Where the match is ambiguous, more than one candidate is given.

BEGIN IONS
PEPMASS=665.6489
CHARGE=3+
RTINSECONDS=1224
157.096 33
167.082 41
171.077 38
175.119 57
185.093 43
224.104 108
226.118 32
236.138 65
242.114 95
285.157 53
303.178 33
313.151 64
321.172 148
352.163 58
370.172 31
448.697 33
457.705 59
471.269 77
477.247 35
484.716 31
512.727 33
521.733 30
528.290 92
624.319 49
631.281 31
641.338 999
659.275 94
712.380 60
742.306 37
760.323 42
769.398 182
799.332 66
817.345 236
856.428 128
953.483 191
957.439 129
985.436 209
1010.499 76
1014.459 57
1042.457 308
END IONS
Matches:
1) (+57.02)-SGDRGETGPAGPSGAPGPAGSR | 70%
Measured neutral mass: 1993.925 Da
Ion assignments:
| m/z | ion |
|---|---|
| 157.10 | PS-CO internal |
| 167.08 | PS-H2O internal |
| 175.12 | y1 |
| 185.09 | PS internal |
| 224.10 | GPS-H2O internal |
| 226.12 | GPA internal |
| 242.11 | GPS internal |
| 313.15 | AGPS internal |
| 321.17 | y7 2+ |
| 448.70 | b9-H2O 2+ |
| 457.71 | b9 2+ |
| 477.25 | y11 2+ |
| 512.73 | b11-H2O 2+ |
| 521.73 | b11 2+ |
| 631.28 | a6 |
| 641.34 | y7 |
| 659.28 | b6 |
| 712.38 | y8 |
| 742.31 | b7-H2O |
| 760.32 | b7 |
| 769.40 | y9 |
| 799.33 | b8-H2O |
| 817.35 | b8 |
| 856.43 | y10 |
| 953.48 | y11 |
| 957.44 | a10 |
| 985.44 | b10 |
| 1010.50 | y12 |
| 1014.46 | a11 |
| 1042.46 | b11 |

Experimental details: enzyme=trypsin. Peptide fragmentation: HCD.